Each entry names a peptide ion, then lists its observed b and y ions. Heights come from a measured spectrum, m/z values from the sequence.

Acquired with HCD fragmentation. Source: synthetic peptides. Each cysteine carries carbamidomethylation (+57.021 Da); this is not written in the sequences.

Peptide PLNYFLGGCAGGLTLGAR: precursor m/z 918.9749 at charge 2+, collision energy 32
175.119 [1094] "y1"
211.144 [2668] "b2"
303.178 [675] "y3"
325.187 [6147] "b3"
416.262 [467] "y4"
488.250 [2332] "b4"
488.256 [2332] "y10^2"
517.309 [414] "y5"
635.319 [1365] "b5"
744.436 [1184] "y8"
748.403 [381] "b6"
815.473 [1187] "y9"
975.504 [1140] "y10"
1032.526 [2084] "y11"
1089.547 [10000] "y12"
1202.631 [5898] "y13"
1349.699 [3953] "y14"
1512.763 [1709] "y15"
1626.806 [978] "y16"

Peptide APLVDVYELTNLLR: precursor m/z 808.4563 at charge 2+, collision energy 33
169.097 [10000] "b2"
175.119 [3054] "y1"
282.181 [7515] "b3"
288.203 [746] "y2"
381.250 [1639] "b4"
401.287 [529] "y3"
496.277 [1969] "b5"
515.330 [762] "y4"
595.345 [451] "b6"
616.378 [1487] "y5"
729.462 [2051] "y6"
758.408 [49] "b7"
858.504 [1820] "y7"
887.451 [53] "b8"
1021.568 [3757] "y8"
1120.636 [1539] "y9"
1235.663 [2749] "y10"
1334.731 [1008] "y11"

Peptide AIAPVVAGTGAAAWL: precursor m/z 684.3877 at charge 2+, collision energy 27
132.102 [3179] "y1"
185.128 [6377] "b2"
256.166 [4541] "b3"
318.181 [10000] "y2"
353.218 [1635] "b4"
389.218 [974] "y3"
452.287 [1852] "b5"
531.293 [491] "y5"
551.355 [4246] "b6"
588.314 [449] "y6"
622.392 [2271] "b7"
746.383 [1531] "y8"
780.461 [791] "b9"
817.420 [1921] "y9"
837.483 [1716] "b10"
908.520 [1946] "b11"
916.489 [908] "y10"
979.557 [3687] "b12"
1050.594 [7490] "b13"
1112.610 [2148] "y12"
1236.674 [645] "b14"

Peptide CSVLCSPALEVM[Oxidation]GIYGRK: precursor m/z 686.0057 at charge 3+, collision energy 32
147.113 [6846] "y1"
248.070 [8311] "b2"
347.138 [10000] "b3"
360.235 [1588] "y3"
523.299 [4817] "y4"
534.779 [1367] "y9^2"
675.366 [9248] "y12^2"
693.404 [4749] "y6"
718.882 [5576] "y13^2"
798.897 [7046] "y14^2"
840.440 [6763] "y7"
855.439 [7104] "y15^2"
904.974 [2129] "y16^2"
1068.551 [3669] "y9"